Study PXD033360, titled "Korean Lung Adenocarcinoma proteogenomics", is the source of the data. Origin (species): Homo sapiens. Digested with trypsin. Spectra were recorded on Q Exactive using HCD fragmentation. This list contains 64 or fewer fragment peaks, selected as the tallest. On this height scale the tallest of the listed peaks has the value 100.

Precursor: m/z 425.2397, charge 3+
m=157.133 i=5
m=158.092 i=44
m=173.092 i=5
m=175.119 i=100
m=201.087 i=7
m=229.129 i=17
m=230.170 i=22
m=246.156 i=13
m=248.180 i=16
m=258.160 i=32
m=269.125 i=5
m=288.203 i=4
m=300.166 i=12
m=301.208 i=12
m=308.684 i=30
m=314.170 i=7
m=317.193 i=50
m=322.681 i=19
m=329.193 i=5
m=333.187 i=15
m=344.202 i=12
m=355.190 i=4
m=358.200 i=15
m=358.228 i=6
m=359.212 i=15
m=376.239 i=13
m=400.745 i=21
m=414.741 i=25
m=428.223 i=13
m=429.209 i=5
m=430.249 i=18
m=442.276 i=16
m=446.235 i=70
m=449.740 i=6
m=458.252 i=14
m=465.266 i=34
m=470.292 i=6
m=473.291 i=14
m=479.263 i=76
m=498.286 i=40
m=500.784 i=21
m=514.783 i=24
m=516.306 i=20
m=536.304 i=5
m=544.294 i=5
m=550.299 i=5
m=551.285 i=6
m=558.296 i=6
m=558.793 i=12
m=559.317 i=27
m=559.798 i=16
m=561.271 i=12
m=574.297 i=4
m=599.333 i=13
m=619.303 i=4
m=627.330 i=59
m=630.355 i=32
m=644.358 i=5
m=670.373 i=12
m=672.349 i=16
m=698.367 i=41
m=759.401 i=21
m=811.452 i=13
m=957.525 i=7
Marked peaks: 175.119 is y1 | 246.156 is y2 | 317.193 is y3 | 446.235 is y4 | 559.317 is y5 | 630.355 is y6 | 759.401 is y7 | 458.252 is y8^2+ | 359.212 is b1 | 258.160 is b2^2+ | 644.358 is b3 | 322.681 is b3^2+ | 358.200 is b4^2+ | 414.741 is b5^2+ | 957.525 is b6 | 479.263 is b6^2+ | 514.783 is b7^2+ | 550.299 is b8^2+ | 158.092 is y1-NH3 | 229.129 is y2-NH3 | 300.166 is y3-NH3 | 428.223 is y4-H2O | 429.209 is y4-NH3 | 449.740 is y8-NH3^2+ | 498.286 is b2-NH3 | 627.330 is b3-NH3 | 314.170 is b3-NH3^2+ | 698.367 is b4-NH3 | 811.452 is b5-NH3 | 173.092 is internal-EA-CO | 201.087 is internal-EA | 230.170 is whole tag
Peptide call: (tmt)-EREALEAAR (confidence 0.99)
Modified residues: a TMT 6/10/11-plex tag on the N-terminus
Chemical formula: C50[13C]4H93N16[15N]O18
Precursor mass error: -1.3 ppm
Share of listed intensity explained: 69%
Cleavages seen: 8 of 8
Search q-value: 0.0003
Order not fixed by the main ion series: none